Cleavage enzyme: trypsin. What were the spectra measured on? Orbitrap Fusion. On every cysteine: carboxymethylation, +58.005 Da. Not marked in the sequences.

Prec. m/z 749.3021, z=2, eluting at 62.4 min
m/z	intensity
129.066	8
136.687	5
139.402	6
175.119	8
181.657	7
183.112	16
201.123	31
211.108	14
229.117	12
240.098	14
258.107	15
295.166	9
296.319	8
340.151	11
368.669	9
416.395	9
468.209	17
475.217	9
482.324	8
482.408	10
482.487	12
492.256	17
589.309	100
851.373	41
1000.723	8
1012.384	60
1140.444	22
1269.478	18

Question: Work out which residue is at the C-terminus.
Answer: R (arginine).

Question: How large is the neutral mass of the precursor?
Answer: Multiplying (m/z − 1.00728) by 2 gives a neutral mass of 1496.590 Da.

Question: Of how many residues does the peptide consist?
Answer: Number of residues: 12.

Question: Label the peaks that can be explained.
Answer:
- y1, 175.119
- a2, 201.123
- b2-H2O, 211.108
- b2, 229.117
- int EQ-H2O, 240.098
- int EQ, 258.107
- b3-H2O, 340.151
- b4-H2O, 468.209
- y4, 492.256
- y5, 589.309
- y7, 851.373
- y8, 1012.384
- y9, 1140.444
- y10, 1269.478

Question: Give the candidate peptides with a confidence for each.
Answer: EVEQCTCPPGYR
Estimated probability: 99%
Alternative assignments: none

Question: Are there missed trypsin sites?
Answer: None.

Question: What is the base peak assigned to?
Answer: The identity of the m/z 589.309 peak is y5: the last 5 residues (PPGYR), charge 1+.